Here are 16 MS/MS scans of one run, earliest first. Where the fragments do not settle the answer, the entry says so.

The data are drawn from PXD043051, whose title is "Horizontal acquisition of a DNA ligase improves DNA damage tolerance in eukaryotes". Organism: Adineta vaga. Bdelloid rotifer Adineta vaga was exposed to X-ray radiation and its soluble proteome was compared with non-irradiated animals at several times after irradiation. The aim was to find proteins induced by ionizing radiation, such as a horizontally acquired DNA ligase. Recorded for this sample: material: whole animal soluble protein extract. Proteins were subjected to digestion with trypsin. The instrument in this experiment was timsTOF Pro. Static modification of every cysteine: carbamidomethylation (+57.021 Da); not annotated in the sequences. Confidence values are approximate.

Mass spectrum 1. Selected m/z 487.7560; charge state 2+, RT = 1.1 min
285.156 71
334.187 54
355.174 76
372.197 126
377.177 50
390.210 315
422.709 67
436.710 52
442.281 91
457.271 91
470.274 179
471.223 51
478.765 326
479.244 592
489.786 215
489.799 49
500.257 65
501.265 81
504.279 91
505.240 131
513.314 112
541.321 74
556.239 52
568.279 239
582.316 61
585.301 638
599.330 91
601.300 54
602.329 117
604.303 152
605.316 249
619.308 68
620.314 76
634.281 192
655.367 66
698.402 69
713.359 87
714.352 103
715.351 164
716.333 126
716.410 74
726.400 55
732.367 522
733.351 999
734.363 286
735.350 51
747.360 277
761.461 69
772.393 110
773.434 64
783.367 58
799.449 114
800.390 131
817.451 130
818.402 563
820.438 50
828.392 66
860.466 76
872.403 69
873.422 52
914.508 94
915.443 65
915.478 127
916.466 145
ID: RALEDQSR [almost certain, 99%]
Monoisotopic mass: 973.4941 Da
Observed mass: 973.497 Da
Assignments: [(372.20, "y3-H2O"), (390.21, "y3"), (442.28, "a4"), (470.27, "b4"), (479.24, "parent-NH3++"), (505.24, "y4"), (568.28, "b5-NH3"), (585.30, "b5"), (634.28, "y5"), (713.36, "b6"), (747.36, "y6"), (772.39, "a7"), (783.37, "b7-NH3"), (800.39, "b7"), (818.40, "y7")]

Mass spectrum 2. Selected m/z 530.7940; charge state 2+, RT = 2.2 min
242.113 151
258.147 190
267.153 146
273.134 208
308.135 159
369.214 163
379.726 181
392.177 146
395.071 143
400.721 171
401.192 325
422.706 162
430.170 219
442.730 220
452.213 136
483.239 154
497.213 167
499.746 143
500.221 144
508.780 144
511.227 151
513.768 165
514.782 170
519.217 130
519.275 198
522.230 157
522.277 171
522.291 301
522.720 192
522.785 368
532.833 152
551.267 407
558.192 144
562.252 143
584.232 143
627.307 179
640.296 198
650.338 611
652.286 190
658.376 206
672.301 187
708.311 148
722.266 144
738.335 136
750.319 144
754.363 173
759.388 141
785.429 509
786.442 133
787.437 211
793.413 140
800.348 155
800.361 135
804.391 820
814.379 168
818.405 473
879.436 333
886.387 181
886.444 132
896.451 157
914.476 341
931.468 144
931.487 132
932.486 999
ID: none found
Observed mass: 1059.573 Da

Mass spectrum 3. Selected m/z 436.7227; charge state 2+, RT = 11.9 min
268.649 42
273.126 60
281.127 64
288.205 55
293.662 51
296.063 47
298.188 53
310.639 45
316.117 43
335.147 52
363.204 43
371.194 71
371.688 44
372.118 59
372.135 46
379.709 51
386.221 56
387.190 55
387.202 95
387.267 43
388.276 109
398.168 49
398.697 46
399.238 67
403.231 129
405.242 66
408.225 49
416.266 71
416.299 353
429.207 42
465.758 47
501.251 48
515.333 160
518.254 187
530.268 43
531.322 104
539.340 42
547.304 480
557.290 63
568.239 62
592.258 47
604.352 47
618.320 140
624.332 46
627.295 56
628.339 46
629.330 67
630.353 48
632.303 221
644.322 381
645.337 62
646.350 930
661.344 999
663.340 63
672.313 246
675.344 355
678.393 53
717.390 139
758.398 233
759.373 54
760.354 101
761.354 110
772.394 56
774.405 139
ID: GGPNCVLR [more likely than not, 75%] / something else [less likely, 25%]
Observed mass: 871.431 Da
Assignments: [(288.21, "y2"), (371.19, "y6-NH3++"), (372.14, "internal-PNC"), (379.71, "y6++"), (387.27, "y3"), (530.27, "y4-NH3"), (547.30, "y4"), (644.32, "y5-NH3"), (661.34, "y5"), (758.40, "y6")]

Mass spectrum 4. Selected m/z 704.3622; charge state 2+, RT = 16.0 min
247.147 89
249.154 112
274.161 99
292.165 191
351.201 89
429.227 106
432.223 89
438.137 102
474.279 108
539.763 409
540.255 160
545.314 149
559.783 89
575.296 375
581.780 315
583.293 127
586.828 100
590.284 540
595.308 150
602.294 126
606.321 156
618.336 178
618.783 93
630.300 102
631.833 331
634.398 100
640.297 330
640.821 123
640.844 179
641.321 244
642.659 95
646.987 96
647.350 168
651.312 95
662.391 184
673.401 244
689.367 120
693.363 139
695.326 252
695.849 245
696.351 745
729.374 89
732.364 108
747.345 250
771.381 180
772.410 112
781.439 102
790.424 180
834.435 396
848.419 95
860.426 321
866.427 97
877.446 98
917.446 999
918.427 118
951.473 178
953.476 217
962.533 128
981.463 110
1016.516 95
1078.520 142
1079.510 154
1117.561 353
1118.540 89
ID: no confident match
Observed mass: 1406.710 Da
Some peaks fit a peptide that may have been co-isolated: KYTVGLGDKHYQ (2+), giving b2 292.17, y4 575.30, b6 662.39, y6 747.35, b8 834.44, y7 860.43, y8 917.45, b9 962.53, y9 1016.52, y10 1117.56

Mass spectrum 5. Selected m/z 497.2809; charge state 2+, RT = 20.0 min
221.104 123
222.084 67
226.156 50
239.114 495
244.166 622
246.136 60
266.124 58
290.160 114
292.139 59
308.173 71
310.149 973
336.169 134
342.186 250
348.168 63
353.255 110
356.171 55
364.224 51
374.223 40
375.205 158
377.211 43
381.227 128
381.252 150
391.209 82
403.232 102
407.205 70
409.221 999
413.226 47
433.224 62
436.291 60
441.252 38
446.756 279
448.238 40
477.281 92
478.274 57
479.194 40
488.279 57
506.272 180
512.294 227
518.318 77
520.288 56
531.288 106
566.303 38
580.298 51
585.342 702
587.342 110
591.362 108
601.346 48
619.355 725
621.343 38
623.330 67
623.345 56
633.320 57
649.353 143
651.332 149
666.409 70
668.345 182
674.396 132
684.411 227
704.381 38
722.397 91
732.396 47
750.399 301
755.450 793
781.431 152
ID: unassigned
Observed mass: 992.547 Da

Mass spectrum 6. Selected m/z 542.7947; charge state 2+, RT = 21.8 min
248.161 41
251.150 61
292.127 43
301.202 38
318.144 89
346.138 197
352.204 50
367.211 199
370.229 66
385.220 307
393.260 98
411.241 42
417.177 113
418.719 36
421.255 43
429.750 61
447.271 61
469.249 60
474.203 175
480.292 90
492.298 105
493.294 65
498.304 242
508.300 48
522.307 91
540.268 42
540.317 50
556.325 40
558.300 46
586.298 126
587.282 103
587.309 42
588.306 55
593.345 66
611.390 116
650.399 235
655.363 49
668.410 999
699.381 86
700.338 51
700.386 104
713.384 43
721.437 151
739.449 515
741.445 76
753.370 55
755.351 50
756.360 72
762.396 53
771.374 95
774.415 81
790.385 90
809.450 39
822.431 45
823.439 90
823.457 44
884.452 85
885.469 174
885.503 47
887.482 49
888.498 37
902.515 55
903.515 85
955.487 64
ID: EIMVNIHTK [about even, 45%] / something else [about even, 55%]
Observed mass: 1083.575 Da
Assignments: [(248.16, "y2"), (367.21, "y3-H2O"), (385.22, "y3"), (480.29, "y4-H2O"), (498.30, "y4"), (587.28, "b5")]

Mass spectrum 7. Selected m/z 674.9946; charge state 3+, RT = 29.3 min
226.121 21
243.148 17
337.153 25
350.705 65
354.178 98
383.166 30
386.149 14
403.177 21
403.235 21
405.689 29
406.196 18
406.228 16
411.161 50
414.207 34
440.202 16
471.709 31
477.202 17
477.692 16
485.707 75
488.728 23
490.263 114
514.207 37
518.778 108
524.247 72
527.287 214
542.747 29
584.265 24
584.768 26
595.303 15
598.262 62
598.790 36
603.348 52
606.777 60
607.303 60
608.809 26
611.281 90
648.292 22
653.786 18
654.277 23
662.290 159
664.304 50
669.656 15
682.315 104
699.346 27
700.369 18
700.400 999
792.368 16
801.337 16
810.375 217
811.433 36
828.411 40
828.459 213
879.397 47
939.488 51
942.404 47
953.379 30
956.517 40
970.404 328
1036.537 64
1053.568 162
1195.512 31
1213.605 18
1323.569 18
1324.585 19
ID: unassigned
Observed mass: 2021.962 Da

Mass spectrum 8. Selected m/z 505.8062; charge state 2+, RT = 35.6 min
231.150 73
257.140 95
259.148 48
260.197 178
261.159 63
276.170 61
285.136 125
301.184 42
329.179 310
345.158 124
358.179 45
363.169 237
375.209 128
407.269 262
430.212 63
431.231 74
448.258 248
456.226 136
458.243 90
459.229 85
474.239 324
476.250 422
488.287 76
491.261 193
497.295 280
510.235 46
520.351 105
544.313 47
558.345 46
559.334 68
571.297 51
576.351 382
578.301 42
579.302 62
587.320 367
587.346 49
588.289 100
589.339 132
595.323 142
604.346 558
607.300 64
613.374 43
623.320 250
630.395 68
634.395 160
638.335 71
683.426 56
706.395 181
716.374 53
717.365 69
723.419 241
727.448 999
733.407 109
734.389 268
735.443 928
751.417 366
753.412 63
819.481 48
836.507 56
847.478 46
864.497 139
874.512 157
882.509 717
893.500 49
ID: KFTNIFIK [almost certain, 98%]
Monoisotopic mass: 1009.5961 Da
Observed mass: 1009.598 Da
Assignments: [(259.15, "b2-NH3"), (260.20, "y2"), (261.16, "internal-IF"), (276.17, "b2"), (345.16, "internal-FTN-H2O"), (363.17, "internal-FTN"), (407.27, "y3"), (474.24, "b4-NH3"), (476.25, "internal-FTNI"), (488.29, "internal-NIFI"), (491.26, "b4"), (497.30, "parent-NH3++"), (520.35, "y4"), (576.35, "a5"), (587.32, "b5-NH3"), (604.35, "b5"), (634.40, "y5"), (723.42, "a6"), (733.41, "b6-H2O"), (734.39, "b6-NH3"), (735.44, "y6"), (751.42, "b6"), (836.51, "a7"), (847.48, "b7-NH3"), (864.50, "b7"), (882.51, "y7")]

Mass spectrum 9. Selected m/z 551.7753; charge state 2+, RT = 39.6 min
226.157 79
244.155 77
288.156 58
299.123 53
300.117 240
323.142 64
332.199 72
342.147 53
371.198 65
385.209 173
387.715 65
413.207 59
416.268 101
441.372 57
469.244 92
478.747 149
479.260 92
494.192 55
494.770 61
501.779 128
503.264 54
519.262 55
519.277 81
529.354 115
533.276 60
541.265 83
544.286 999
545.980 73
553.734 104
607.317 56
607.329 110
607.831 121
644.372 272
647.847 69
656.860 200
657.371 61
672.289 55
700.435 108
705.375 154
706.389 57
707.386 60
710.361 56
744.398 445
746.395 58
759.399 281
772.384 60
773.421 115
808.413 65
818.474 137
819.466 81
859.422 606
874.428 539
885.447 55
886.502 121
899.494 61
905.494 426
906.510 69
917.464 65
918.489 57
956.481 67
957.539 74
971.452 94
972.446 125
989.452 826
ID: IDDDDLLQR [almost certain, 98%]
Monoisotopic mass: 1101.5302 Da
Observed mass: 1101.536 Da
Assignments: [(371.20, "y6-H2O++"), (416.27, "y3"), (529.35, "y4"), (644.37, "y5"), (759.40, "y6"), (874.43, "y7"), (971.45, "y8-H2O"), (989.45, "y8")]

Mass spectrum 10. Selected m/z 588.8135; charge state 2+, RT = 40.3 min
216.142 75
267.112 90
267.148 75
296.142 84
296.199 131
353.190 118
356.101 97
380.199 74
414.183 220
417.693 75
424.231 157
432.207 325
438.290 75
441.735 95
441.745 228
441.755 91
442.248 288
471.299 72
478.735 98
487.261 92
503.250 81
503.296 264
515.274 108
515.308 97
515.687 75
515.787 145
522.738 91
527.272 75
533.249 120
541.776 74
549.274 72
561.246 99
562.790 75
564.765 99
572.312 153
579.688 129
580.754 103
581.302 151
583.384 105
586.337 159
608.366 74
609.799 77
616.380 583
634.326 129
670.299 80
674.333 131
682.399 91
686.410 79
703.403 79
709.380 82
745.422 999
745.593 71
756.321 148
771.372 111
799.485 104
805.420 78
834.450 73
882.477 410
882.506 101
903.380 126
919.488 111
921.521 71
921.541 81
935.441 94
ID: FFHELTLNR [highly likely, 90%]
Monoisotopic mass: 1175.6087 Da
Observed mass: 1175.612 Da
Assignments: [(267.15, "a2"), (432.21, "b3"), (441.75, "y7++"), (503.30, "y4"), (515.27, "y8++"), (533.25, "a4"), (561.25, "b4"), (616.38, "y5"), (674.33, "b5"), (745.42, "y6"), (882.48, "y7")]

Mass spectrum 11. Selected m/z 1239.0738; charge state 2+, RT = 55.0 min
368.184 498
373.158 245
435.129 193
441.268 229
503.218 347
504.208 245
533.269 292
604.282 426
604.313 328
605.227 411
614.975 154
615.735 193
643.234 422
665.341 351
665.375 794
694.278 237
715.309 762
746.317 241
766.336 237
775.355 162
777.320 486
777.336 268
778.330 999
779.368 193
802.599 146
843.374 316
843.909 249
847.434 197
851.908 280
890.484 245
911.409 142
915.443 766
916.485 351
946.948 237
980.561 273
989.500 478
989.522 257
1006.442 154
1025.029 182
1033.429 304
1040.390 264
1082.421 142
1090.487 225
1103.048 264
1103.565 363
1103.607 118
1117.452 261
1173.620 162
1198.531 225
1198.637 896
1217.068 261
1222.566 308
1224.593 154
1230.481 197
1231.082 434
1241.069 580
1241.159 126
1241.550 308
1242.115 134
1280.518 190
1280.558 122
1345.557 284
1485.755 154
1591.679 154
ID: unknown
Observed mass: 2476.133 Da

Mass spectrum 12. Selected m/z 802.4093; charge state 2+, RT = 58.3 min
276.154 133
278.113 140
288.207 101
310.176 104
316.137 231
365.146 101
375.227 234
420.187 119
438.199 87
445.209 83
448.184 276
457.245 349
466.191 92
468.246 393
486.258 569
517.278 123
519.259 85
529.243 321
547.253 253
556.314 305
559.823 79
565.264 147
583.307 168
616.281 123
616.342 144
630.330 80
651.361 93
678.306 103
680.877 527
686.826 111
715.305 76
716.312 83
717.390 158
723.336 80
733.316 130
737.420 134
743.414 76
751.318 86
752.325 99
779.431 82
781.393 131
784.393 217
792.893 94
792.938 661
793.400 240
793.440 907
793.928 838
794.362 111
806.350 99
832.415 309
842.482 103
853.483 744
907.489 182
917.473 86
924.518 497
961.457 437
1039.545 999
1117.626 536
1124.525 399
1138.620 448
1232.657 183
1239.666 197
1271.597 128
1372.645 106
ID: unassigned
Observed mass: 1602.804 Da
Some peaks fit a peptide that may have been co-isolated: EIKDPLQQYLVEK (2+), giving y2 276.15, y3 375.23, b4 486.26, b5 583.31, y6 779.43, y7 907.49, y9 1117.63, y10 1232.66

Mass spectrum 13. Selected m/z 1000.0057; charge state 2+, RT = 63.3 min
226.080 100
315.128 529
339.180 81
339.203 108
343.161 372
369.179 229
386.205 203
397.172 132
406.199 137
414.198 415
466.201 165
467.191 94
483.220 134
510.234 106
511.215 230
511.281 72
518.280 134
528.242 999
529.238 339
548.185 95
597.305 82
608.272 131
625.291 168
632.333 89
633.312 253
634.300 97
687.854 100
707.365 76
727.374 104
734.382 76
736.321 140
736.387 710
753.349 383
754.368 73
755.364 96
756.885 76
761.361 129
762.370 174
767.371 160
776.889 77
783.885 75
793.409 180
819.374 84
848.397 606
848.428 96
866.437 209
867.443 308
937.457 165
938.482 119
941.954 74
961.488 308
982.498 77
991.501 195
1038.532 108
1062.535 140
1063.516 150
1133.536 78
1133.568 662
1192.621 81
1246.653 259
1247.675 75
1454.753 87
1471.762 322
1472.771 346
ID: no peptide assigned
Observed mass: 1997.997 Da

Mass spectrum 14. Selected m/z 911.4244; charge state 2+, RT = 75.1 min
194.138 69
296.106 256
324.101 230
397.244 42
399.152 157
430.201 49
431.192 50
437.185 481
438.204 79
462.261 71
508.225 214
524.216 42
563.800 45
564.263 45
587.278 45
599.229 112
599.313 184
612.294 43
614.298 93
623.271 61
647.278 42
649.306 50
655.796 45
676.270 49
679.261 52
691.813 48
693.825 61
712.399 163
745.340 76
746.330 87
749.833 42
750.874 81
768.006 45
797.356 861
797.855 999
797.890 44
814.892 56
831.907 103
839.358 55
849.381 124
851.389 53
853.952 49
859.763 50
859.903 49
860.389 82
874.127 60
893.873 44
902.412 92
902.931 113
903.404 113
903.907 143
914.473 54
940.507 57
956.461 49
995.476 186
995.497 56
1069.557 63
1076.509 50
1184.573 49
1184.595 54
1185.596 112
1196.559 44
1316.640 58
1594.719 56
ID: CYLAMDQDLLHDLSK [highly likely, 90%]
Monoisotopic mass: 1820.8437 Da
Observed mass: 1820.834 Da
Assignments: [(296.11, "a2"), (324.10, "b2"), (431.19, "internal-LAMD"), (437.19, "b3"), (462.26, "y4"), (508.23, "b4"), (599.31, "y5"), (649.31, "y11-NH3++"), (712.40, "y6"), (902.41, "parent-H2O++"), (902.93, "parent-NH3++"), (940.51, "y8")]

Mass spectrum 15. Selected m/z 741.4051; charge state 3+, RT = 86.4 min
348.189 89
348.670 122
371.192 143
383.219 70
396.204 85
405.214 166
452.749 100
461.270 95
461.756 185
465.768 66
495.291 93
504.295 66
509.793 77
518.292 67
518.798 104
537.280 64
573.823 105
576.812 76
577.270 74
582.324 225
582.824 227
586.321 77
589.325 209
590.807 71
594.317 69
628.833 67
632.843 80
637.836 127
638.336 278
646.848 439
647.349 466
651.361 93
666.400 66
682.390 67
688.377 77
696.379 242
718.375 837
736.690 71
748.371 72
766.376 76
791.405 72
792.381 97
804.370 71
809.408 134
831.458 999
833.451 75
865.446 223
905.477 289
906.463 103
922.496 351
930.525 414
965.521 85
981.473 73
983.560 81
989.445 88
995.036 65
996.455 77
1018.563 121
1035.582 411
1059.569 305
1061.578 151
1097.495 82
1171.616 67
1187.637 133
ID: [Gln->pyro-Glu]-QTLKHALLM[Oxidation]QEVIQQLSSR [less likely, 25%] / something else [more likely than not, 75%]
Observed mass: 2221.193 Da
Assignments: [(465.77, "y8++"), (518.29, "b9++"), (582.32, "b10++"), (582.82, "b10++ M+1"), (594.32, "y10++"), (637.84, "b11-H2O++"), (638.34, "b11-NH3++"), (646.85, "b11++"), (647.35, "b11++ M+1"), (696.38, "b12++"), (718.38, "y6"), (831.46, "y7"), (930.53, "y8"), (1035.58, "b9"), (1059.57, "y9"), (1187.64, "y10")]

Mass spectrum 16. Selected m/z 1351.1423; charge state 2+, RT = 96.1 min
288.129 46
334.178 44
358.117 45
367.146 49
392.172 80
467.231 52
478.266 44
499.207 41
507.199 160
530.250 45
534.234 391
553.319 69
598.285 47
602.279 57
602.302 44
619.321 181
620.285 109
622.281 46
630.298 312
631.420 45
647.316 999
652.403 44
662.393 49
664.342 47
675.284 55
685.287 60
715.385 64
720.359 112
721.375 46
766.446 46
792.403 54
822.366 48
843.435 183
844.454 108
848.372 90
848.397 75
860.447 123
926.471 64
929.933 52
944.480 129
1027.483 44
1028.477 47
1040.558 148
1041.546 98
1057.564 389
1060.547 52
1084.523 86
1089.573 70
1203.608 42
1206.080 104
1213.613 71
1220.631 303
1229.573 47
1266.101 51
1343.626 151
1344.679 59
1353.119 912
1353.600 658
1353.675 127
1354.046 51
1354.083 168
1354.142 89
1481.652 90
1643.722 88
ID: no confident match
Observed mass: 2700.270 Da